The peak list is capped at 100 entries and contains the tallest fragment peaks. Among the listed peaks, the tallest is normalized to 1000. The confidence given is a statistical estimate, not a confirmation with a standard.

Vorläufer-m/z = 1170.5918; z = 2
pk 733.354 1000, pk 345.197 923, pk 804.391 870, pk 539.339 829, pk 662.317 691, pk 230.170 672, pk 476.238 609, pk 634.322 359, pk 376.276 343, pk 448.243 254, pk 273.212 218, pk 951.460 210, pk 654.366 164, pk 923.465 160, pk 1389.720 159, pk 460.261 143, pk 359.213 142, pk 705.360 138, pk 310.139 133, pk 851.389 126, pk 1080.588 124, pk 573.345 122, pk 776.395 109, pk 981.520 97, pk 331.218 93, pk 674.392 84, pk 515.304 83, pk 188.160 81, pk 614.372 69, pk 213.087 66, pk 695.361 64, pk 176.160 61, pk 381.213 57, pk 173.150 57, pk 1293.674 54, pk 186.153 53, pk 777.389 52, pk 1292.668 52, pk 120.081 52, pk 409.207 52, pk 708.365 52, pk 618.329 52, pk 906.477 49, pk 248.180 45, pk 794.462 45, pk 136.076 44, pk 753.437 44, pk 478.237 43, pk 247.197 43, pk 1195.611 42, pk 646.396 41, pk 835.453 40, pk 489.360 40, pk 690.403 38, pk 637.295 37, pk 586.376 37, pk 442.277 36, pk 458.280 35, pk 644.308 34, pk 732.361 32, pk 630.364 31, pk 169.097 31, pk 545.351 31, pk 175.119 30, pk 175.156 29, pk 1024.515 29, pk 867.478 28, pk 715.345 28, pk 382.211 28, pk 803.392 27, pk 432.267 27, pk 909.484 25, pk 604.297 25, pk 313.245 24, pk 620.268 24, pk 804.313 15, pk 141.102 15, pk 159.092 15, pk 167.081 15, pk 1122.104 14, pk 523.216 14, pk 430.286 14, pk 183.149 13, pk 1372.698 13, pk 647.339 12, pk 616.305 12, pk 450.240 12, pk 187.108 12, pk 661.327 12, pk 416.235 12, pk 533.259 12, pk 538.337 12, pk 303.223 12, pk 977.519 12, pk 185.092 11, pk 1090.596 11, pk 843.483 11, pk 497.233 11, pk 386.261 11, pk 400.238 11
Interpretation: (+229.16)-N(+0.98)MWAAFPPDVGGNVDYK(+229.16), probability 99%
PTMs: a TMT 6/10/11-plex tag on the N-terminus, deamidation on N1 and a TMT 6/10/11-plex tag on K17; Precursor error: +1.2 ppm; Matched intensity: 76%; Bond coverage: 15 of 16; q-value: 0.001; Residues whose order the peaks leave open: none
Ion assignments:
y1: 376.28
y2: 539.34
y3: 654.37
y4: 753.44
y5: 867.48
y7: 981.52
y8: 1080.59
y9: 1195.61
y10: 1292.67
y11: 1389.72
y11^2: 695.36
b1: 345.20
b2: 476.24
b3: 662.32
b4: 733.35
b5: 804.39
b6: 951.46
y11-17: 1372.70
b3-18: 644.31
b4-18: 715.35
a2: 448.24
a3: 634.32
a4: 705.36
a5: 776.40
a6: 923.47
internal PD-28: 185.09
internal PD: 213.09
internal PPD: 310.14
internal PPDV: 409.21
Imm-F: 120.08
Imm-Y: 136.08
Imm-W: 159.09
intact tag: 230.17
y10 iso1: 1293.67

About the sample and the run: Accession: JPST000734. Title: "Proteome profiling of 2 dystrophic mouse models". Sample species: Mus musculus. Sample details: strain: C57BL/6 background; material: tibialis anterior muscle; health: mixed: healthy and Duchenne muscular dystrophy models; multiplexed genotypes: wild type, mdx, mdx52 (3 mice each); fraction: IEF fraction 08. Protein digestion was performed with trypsin. The fragmentation method was HCD, and the measurements were made on Q Exactive.